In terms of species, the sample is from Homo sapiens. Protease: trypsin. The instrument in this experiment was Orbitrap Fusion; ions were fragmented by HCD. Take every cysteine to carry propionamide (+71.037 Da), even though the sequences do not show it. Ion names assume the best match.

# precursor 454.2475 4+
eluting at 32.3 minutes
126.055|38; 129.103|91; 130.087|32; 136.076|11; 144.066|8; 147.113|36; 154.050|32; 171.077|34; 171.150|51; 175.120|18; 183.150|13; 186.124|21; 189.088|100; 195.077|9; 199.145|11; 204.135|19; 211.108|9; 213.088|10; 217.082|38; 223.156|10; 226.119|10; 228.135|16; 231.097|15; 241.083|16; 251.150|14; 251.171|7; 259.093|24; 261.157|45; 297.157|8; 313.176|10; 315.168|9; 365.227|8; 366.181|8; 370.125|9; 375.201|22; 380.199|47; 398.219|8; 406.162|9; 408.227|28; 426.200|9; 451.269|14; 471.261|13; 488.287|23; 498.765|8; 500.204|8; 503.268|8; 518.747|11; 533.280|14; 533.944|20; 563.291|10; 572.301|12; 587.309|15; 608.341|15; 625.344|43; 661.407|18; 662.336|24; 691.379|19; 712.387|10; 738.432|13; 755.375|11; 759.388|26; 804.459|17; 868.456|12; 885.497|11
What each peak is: 147.113 -> y1 | 204.135 -> y2 | 261.157 -> y3 | 408.227 -> y4 | 608.341 -> y6 | 755.375 -> y7 | 868.456 -> y8 | 503.268 -> y9^2 | 587.309 -> y11^2 | 572.301 -> y16^3 | 199.145 -> b2 | 129.103 -> y1-H2O | 130.087 -> y1-NH3 | 186.124 -> y2-H2O | 691.379 -> y7-CH4SO | 804.459 -> y8-CH4SO | 171.150 -> a2 | 297.157 -> internal GKE-H2O | 315.168 -> internal GKE | 375.201 -> internal LFGG
Possible identities:
- VVQGKEPAHLM(+15.99)SLFGGK - very high
PTMs: oxidation on M11
Calculated monoisotopic mass: 1812.9556 Da
Explained intensity: 37%
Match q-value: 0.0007